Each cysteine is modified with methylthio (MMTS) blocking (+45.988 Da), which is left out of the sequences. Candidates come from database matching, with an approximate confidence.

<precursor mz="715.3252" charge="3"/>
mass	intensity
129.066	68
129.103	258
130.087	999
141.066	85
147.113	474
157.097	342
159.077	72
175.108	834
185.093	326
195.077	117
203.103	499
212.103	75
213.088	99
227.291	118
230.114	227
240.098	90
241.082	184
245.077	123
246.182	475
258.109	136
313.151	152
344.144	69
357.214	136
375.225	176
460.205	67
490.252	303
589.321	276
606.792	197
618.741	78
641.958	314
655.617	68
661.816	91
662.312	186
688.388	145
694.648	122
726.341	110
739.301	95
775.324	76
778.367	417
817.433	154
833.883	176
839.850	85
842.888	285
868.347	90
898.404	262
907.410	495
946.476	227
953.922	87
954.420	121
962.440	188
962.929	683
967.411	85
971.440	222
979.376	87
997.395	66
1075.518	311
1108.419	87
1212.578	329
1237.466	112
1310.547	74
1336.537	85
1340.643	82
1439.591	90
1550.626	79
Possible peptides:
* TTQEESQQHEEEVVDEVK	high
PTMs: none
Formula: C87H138N24O39
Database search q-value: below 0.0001
Observed mass: 2142.954 Da
Stretches of unproven order: S6-Q7
Fragment assignments: y1 147.113, y2 246.182, y3 375.225, y4 490.252, y5 589.321, y6 688.388, y7 817.433, y8 946.476, y9 1075.518, y10 1212.578, y10++ 606.792, y11 1340.643, y13++ 778.367, y14++ 842.888, y15++ 907.410, y16++ 971.440, b2 203.103, b4 460.205, y1-H2O 129.103, y1-NH3 130.087, y3-H2O 357.214, y11-H2O++ 661.816, y11-NH3++ 662.312, y12-NH3++ 726.341, y14-H2O++ 833.883, y15-H2O++ 898.404, y16-H2O++ 962.440, y16-NH3++ 962.929, b2-H2O 185.093, b3-H2O 313.151, a2 175.108, int. TQ-H2O 212.103, int. TQ 230.114, int. QE-H2O 240.098, int. DE 245.077, int. QE 258.109, int. VDE 344.144

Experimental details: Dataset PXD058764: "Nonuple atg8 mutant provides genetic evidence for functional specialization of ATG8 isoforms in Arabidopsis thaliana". The sample is from Arabidopsis thaliana. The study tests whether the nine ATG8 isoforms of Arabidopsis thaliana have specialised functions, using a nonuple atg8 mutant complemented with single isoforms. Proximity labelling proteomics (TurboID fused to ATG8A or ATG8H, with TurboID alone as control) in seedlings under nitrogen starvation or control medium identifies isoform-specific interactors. Sample conditions: strain: Col-0; material: seedlings, 7-day-old; extract: streptavidin pull-down of biotinylated proteins, on-bead trypsin digest. Digestion enzyme: trypsin. MS instrument: Orbitrap Exploris 480 | fragmentation: HCD.